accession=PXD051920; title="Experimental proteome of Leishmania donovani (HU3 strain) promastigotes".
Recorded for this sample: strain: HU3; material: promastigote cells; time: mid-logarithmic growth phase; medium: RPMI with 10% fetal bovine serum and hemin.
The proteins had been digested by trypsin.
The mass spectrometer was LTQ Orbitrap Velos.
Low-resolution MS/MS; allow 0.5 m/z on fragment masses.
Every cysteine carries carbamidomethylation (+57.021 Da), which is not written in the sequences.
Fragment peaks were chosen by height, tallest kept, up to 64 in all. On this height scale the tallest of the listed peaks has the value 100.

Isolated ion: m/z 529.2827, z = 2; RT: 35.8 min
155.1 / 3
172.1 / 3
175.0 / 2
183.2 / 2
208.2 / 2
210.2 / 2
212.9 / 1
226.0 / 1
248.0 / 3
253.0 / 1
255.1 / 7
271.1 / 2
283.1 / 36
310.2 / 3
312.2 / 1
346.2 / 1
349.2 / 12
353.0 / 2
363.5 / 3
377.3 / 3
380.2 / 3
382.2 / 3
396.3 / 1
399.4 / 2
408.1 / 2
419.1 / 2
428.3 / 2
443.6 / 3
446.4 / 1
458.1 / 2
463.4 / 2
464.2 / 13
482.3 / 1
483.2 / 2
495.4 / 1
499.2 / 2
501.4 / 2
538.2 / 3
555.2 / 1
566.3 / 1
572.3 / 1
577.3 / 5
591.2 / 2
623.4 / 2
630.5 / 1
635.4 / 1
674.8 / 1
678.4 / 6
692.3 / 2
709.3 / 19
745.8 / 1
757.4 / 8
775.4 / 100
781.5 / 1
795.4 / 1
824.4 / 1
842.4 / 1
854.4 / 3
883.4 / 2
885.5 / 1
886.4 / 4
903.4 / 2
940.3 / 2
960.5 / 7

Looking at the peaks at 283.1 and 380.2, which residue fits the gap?
Between the peaks lies a gap of 97.1, matching proline (P), for which the residue mass is 97.1.

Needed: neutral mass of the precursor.
Taking the proton mass 1.00728 off the m/z and then multiplying by 2 gives 1056.551 Da.

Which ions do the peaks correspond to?
248.0 = y2 +TK, 349.2 = y3 +T, 464.2 = y4 +D, 678.4 = y6 +TL, 775.4 = y7 +P, 903.4 = y8 +Q, 960.5 = y9 +G, 155.1 = b2 +PG, 283.1 = b3 +Q, 380.2 = b4 +P, 709.3 = b7 +TLD, 757.4 = y7-H2O, 886.4 = y8-NH3, 692.3 = b7-NH3, 255.1 = a3

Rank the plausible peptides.
  PGQPTLDTTK [almost certain]

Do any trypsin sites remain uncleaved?
No missed sites.

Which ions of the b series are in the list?
b2, b3, b4 and b7.

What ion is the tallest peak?
The m/z 775.4 peak is y7, meaning the last 7 residues (PTLDTTK), charge 1+.

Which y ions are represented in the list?
y2, y3, y4, y6, y7, y8 and y9.